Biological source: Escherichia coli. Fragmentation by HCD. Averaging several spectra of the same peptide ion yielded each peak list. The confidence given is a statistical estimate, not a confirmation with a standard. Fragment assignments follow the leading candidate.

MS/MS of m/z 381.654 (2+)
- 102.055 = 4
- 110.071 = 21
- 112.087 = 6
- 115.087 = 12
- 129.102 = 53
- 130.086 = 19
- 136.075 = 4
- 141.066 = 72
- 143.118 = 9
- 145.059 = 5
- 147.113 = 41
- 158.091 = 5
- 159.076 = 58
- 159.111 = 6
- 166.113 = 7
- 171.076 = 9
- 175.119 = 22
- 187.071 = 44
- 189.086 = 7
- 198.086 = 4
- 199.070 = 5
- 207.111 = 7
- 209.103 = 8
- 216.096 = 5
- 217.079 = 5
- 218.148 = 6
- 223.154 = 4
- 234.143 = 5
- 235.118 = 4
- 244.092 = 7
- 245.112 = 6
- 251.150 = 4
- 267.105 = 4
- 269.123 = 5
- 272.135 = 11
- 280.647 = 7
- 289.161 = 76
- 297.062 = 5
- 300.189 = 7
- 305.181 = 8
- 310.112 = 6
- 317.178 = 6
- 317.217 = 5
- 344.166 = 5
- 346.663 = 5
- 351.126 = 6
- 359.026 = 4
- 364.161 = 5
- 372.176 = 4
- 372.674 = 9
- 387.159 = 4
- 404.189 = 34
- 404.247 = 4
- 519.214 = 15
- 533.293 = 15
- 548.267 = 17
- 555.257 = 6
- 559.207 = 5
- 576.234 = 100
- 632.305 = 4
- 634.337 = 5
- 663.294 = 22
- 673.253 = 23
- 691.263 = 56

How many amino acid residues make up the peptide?
It has 7 residues.

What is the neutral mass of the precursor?
Neutral mass: 761.293 Da; formula: (m/z − 1.00728) × 2.

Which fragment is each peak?
112.09 [imm(R-NH3)] | 158.09 [y1-NH3] | 159.08 [a2] | 175.12 [y1] | 187.07 [b2] | 216.10 [a3] | 244.09 [b3] | 272.14 [y2-NH3] | 289.16 [y2] | 387.16 [y3-NH3] | 404.19 [y3] | 519.21 [y4] | 559.21 [y5-NH3] | 576.23 [y5] | 673.25 [y6-H2O] | 691.26 [y6]

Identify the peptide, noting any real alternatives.
ADGDDNR
Assignment confidence: 0.99
Next best: none in contention